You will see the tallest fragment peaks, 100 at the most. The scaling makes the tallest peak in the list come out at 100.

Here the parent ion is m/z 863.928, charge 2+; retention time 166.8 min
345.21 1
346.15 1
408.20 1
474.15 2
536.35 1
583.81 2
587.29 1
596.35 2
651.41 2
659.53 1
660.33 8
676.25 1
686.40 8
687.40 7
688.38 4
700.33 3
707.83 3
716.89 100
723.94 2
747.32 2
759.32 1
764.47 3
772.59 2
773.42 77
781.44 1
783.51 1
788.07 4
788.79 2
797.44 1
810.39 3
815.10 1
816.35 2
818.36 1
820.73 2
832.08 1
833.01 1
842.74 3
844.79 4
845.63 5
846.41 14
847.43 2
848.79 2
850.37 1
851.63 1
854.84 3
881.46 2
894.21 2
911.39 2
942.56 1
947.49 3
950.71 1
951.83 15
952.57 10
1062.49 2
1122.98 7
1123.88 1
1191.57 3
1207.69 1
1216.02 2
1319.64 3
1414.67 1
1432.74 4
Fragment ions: {"536.35": "y4", "881.46": "y7", "846.41": "b6", "947.49": "b7", "1062.49": "b8", "1191.57": "b9", "1319.64": "b10", "1432.74": "b11", "847.43": "b6 iso1"}
Top hit: [+229.1629]-TQGC[+57.0215]AVTDEQLLY
Match confidence: 90%
Modified residues: a TMT 6/10/11-plex tag on the N-terminus and carbamidomethylation on C4 | Theoretical neutral mass: 1725.8446 Da | Explained intensity: 10% | Bonds covered: 6 of 12 | Protein: Cation-independent mannose-6-phosphate receptor (Igf2r, G3V824) | Location: 1792-1804

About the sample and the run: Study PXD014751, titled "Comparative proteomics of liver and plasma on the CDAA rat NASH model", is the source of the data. Derived from Rattus norvegicus. Recorded for this sample: strain: Han Wistar (RjHan:WI); time: 12 weeks on diet; diet: CDAA and CSAA animals mixed in one TMT plex. The digestion used trypsin. The mass spectrometer used was Orbitrap Fusion Lumos, with CID as the fragmentation method. Low-resolution MS/MS; allow 0.5 m/z on fragment masses.